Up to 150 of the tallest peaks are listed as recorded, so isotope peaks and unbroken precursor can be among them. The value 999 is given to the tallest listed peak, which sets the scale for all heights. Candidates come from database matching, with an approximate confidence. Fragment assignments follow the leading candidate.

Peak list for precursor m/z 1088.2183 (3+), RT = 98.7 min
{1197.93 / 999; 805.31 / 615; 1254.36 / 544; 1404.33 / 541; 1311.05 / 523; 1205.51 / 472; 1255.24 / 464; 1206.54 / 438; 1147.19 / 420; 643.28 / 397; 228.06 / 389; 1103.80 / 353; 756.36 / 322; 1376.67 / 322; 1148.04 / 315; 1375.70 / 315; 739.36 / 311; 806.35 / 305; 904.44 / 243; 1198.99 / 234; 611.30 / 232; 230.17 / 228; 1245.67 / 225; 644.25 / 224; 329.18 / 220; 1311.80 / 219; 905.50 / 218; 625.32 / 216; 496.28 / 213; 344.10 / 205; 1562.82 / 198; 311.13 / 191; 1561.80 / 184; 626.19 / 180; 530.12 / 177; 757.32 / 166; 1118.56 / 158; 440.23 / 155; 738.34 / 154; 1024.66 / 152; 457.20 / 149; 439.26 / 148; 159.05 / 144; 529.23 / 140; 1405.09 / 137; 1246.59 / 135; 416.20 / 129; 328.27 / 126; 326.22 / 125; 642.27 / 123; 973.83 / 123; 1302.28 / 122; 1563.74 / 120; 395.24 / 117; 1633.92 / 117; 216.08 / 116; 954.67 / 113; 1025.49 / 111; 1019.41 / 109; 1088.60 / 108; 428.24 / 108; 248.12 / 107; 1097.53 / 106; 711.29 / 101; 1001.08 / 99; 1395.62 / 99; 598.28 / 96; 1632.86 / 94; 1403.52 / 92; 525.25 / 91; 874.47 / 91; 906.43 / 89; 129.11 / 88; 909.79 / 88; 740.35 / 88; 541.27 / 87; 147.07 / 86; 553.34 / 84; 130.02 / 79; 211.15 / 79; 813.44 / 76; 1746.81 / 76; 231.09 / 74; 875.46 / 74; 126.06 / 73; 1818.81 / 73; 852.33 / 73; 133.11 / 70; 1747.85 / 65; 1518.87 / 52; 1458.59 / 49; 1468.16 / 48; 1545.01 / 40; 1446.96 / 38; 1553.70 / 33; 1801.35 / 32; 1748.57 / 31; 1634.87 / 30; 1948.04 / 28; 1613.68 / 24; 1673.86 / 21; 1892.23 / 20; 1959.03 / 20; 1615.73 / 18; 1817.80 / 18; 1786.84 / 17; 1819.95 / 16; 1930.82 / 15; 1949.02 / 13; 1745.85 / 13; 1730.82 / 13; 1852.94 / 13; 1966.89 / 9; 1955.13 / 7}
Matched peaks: 147.07: y1+ +K; 248.12: y2+ +T; 395.24: y3+ +F; 496.28: y4+ +T; 611.30: y5+ +D; 805.31: y7+ +GH; 904.44: y8+ +V; 1118.56: y10+ +TL; 1205.51: y11+ +S; 1375.70: y12+ +K[Acetyl]; 1561.80: y13+ +W; 1632.86: y14+ +A; 1746.81: y15+ +N; 1817.80: y16+ +A; 909.79: y16++; 973.83: y17++ +E; 1024.66: y18++ +T; 1103.80: y20++ +GT; 1147.19: y21++ +S; 1197.93: y22++ +T; 1254.36: y23++ +L; 1311.05: y24++ +L; 1403.52: y25++ +W; 1468.16: y26++ +Q; 228.06: b2+ +IN; 329.18: b3+ +T; 457.20: b4+ +Q; 643.28: b5+ +W; 756.36: b6+ +L; 529.23: b9++ +LTS; 129.11: y1-H2O+; 230.17: y2-H2O+; 211.15: b2-NH3+; 311.13: b3-H2O+; 439.26: b4-H2O+; 440.23: b4-NH3+; 625.32: b5-H2O+; 738.34: b6-H2O+; 739.36: b6-NH3+; 852.33: b7-NH3+; 1097.53: b10-NH3+; 1613.68: b15-NH3+; 159.05: Imm-W; 740.35: b6-NH3+ 13C; 757.32: b6+ 13C; 806.35: y7+ 13C; 1206.54: y11+ 13C; 1376.67: y12+ 13C; 1562.82: y13+ 13C; 1633.92: y14+ 13C; 1747.85: y15+ 13C
Hits:
1. INTQWLLTSGTTEANAWK[Acetyl]STLVGHDTFTK	0.90
Calculated mass: 3261.6306 Da
Intensity explained: 64%
Backbone bonds with an ion: 24 of 28
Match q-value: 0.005
From protein: Streptavidin (P22629)
Protein positions: 128-156
Protein's organism: Streptomyces avidinii
Observed mass: 3261.633 Da
Order taken from the database: I1-N2, G10-T11, T20-L21, G23-H24

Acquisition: Cleavage enzyme: trypsin. Data were collected with HCD fragmentation on Orbitrap Fusion. Low-resolution MS/MS; allow 0.5 m/z on fragment masses.